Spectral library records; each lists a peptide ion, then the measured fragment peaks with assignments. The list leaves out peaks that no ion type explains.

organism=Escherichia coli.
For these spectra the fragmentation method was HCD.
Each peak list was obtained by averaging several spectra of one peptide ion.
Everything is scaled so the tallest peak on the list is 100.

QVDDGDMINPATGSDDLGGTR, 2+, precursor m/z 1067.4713
175.119 Th / 5 [y1]
200.139 Th / 11 [a2]
326.135 Th / 3 [b3-17]
333.189 Th / 4 [y3]
390.210 Th / 12 [y4]
403.110 Th / 11 [int. DDGD]
441.162 Th / 7 [b4-17]
498.184 Th / 6 [b5-17]
503.294 Th / 15 [y5]
612.226 Th / 8 [b6-18]
613.210 Th / 56 [b6-17]
618.321 Th / 9 [y6]
733.349 Th / 5 [y7]
743.258 Th / 6 [b7-18]
744.251 Th / 15 [b7-17]
761.268 Th / 11 [b7]
820.380 Th / 6 [y8]
857.337 Th / 6 [b8-17]
874.357 Th / 7 [b8]
877.401 Th / 29 [y9]
978.448 Th / 21 [y10]
1049.483 Th / 13 [y11]
1058.465 Th / 17 [prec-18^2+]
1128.525 Th / 7 [y12-18]
1146.538 Th / 100 [y12]
1242.568 Th / 4 [y13-18]
1243.561 Th / 6 [y13-17]
1260.581 Th / 55 [y13]
1373.663 Th / 11 [y14]
1504.699 Th / 5 [y15]
Assignment confidence: confident, 99%